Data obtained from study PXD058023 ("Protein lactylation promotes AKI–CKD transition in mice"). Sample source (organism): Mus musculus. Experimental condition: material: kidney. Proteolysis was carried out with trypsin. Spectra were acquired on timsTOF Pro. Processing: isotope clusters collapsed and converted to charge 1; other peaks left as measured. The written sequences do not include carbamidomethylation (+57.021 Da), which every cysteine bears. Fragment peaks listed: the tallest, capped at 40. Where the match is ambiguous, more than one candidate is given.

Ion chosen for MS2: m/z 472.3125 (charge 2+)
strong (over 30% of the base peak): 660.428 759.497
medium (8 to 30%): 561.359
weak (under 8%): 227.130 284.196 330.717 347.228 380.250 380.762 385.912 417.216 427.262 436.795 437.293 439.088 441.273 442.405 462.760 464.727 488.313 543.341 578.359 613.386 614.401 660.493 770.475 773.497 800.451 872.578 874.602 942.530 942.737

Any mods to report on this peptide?
Yes; hydroxyisobutyrylation on K5.

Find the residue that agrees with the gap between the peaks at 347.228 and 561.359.
The gap equals 214.131 and corresponds to lysine (K) with hydroxyisobutyrylation, which has a residue mass of 214.132.

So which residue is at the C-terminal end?
Lysine (K).

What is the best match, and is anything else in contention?
  ALVVK(+86.04)SLK (90%)

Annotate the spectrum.
y6: 759.497
y5: 660.428
y4: 561.359
y5^2+: 330.717
y6^2+: 380.250
y3: 347.228
y7: 872.578
y7^2+: 436.795
b3: 284.196

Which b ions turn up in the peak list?
b3.